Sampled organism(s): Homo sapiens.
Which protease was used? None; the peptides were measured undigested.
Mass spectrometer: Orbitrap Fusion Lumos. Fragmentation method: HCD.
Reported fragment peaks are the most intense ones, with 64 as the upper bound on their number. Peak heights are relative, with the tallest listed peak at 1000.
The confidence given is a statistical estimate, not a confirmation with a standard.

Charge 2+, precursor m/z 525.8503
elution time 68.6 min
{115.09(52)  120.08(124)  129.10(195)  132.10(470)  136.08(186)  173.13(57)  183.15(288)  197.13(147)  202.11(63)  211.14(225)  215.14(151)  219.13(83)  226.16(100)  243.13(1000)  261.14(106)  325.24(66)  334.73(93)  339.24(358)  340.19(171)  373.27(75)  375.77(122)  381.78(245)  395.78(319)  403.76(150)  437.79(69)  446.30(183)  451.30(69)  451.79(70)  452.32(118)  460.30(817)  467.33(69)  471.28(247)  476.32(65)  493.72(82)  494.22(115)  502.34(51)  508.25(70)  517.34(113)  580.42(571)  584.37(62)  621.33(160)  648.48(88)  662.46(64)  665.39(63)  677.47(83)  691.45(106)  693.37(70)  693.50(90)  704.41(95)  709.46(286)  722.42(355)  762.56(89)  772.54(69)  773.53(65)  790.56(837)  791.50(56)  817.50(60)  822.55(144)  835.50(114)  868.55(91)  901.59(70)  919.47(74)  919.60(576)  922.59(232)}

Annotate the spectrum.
{"y1 +L": 132.10, "y2 +E": 261.14, "y4 +PL": 471.28, "y5 +L": 584.37, "y8 +PKL": 922.59, "b2 +KP": 226.16, "b4 +KL": 467.33, "b5 +L": 580.42, "b6 +P": 677.47, "b6(2+)": 339.24, "b7 +L": 790.56, "b7(2+)": 395.78, "b8 +E": 919.60, "b8(2+)": 460.30, "y2-18": 243.13, "b7-18": 772.54, "b7-17": 773.53, "b8-18": 901.59, "b8-18(2+)": 451.30, "b8-17(2+)": 451.79, "a7": 762.56, "p-17(2+)": 517.34, "internal LP-28": 183.15, "internal LP": 211.14, "internal PLE": 340.19, "internal PKLL": 452.32, "internal PKLLPL": 662.46}

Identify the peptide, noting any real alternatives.
  KPKLLPLEL (almost certain)